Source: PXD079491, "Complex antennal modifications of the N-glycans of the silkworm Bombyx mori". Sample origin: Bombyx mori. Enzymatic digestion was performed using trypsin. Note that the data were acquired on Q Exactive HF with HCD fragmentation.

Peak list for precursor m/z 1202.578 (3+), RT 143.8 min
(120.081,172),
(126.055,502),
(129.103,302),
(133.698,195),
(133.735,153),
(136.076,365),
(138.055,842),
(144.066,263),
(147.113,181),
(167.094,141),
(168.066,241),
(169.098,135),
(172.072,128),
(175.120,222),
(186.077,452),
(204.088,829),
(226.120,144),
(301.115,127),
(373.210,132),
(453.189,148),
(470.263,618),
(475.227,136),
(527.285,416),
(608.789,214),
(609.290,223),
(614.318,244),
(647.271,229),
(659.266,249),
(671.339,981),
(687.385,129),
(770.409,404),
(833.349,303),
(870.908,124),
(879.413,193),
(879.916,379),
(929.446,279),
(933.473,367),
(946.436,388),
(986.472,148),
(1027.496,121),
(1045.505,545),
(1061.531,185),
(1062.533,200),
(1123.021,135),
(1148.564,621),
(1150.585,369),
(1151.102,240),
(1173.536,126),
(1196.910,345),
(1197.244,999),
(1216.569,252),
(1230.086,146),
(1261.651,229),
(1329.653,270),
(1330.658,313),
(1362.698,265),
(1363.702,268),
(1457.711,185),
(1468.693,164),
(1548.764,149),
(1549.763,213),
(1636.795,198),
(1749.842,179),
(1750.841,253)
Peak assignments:
147.113  y1
373.210  y3
470.263  y4
527.285  y5
614.318  y6
671.339  y7
770.409  y8
933.473  y9
1061.531  y10
1148.564  y11
1261.651  y12
1362.698  y13
1548.764  y15
1749.842  y17
1330.658  y26^2
453.189  b3
647.271  b4
833.349  b5
946.436  b6
1045.505  b7
1216.569  b9
608.789  b9^2
1329.653  b10
1457.711  b11
879.413  b14^2
129.103  y1-H2O
1636.795  y30-H2O^2
1027.496  b7-H2O
870.908  b14-NH3^2
1196.910  p-NH3^3
172.072  internal GN
301.115  internal GNE
136.076  immonium Y
609.290  b9^2 M+1
879.916  b14^2 M+1
1062.533  y10 M+1
1197.244  p-NH3^3 M+1
1363.702  y13 M+1
1549.763  y15 M+1
1750.841  y17 M+1
Candidate: EWHH(+57.02)WLVGNIQGNEVNSGETLSQYVGSGPPEK (prob. 0.65) / EWH(+57.02)HWLVGNIQGNEVNSGETLSQYVGSGPPEK (prob. 0.05)
The doubt is over which residue is modified.
Precursor neutral mass: 3604.712 Da